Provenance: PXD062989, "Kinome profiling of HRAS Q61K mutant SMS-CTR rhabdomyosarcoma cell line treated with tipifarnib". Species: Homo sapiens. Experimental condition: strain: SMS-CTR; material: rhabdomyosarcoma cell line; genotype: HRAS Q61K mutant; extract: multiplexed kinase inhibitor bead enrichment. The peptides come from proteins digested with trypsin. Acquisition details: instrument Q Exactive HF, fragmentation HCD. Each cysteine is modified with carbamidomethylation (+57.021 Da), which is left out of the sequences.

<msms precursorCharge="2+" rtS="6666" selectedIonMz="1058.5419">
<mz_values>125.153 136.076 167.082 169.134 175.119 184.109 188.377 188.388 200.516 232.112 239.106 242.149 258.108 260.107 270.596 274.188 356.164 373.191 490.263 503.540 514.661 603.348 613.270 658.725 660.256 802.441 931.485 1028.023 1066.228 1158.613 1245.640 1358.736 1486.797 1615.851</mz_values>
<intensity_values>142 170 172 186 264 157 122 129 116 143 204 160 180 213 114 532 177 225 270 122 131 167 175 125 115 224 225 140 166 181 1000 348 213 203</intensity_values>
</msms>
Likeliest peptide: QMIQEQISNLEAQITDVR
How sure: 99%
PTMs: none; Formula: C88H150N26O32S; Theoretical neutral mass: 2115.0630 Da; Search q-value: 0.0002; Protein: Keratin, type I cytoskeletal 9 (KRT9, P35527); Location: 410-427; Species: Homo sapiens; Precursor neutral mass: 2115.069 Da
Interpreted peaks: {"175.119": "y1", "232.112": "a2", "242.149": "int. IQ", "258.108": "int. QE", "260.107": "b2", "274.188": "y2", "356.164": "b3-NH3", "373.191": "b3", "490.263": "y4", "603.348": "y5", "613.270": "b5-NH3", "802.441": "y7", "931.485": "y8", "1158.613": "y10", "1245.640": "y11", "1358.736": "y12", "1486.797": "y13", "1615.851": "y14"}